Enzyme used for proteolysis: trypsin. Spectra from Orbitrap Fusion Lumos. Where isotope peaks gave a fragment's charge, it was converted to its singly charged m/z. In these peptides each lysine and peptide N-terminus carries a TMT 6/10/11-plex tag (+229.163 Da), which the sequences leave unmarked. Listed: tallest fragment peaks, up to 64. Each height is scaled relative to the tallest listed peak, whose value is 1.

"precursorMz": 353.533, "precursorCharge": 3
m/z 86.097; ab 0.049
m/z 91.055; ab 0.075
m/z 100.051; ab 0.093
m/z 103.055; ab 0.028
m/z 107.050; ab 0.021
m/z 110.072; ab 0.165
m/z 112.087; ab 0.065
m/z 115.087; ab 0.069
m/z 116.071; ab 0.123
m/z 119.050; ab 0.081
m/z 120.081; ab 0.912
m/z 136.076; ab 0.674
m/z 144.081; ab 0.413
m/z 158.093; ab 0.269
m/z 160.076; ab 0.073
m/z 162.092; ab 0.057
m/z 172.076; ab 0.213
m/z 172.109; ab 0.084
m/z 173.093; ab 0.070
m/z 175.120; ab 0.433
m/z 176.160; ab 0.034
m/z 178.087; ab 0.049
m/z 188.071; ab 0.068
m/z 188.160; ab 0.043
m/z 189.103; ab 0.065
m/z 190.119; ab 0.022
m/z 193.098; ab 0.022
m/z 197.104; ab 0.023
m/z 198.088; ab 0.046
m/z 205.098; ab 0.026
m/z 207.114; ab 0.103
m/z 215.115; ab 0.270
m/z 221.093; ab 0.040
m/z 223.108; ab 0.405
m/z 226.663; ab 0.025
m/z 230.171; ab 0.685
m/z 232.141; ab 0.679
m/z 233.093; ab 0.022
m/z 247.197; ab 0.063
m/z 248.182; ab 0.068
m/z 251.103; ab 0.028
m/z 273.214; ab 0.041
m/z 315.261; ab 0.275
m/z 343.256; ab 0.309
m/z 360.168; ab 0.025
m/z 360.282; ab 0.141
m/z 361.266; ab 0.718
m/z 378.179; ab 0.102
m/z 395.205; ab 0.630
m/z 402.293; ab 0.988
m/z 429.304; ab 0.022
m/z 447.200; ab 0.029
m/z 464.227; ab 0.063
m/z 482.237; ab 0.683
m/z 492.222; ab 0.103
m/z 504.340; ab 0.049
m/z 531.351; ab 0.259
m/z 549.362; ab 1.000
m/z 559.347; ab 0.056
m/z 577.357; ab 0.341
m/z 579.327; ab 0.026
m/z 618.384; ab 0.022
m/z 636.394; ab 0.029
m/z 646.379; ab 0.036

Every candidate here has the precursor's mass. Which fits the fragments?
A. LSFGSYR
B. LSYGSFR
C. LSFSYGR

C; LSFSYGR.

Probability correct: 98%
Explained peaks:
immonium L/I: 86.10
immonium R-17: 112.09
immonium F: 120.08
immonium Y: 136.08
y1-17: 158.09
y1: 175.12
internal-YG-28: 193.10
y2-17: 215.12
internal-YG: 221.09
internal-SY-28: 223.11
whole tag: 230.17
y2: 232.14
internal-SY-18: 233.09
internal-SY: 251.10
a1: 315.26
b1: 343.26
y3-17: 378.18
y3: 395.21
a2: 402.29
y4-18: 464.23
y4: 482.24
a3: 549.36
b3-18: 559.35
b3: 577.36
b4-18: 646.38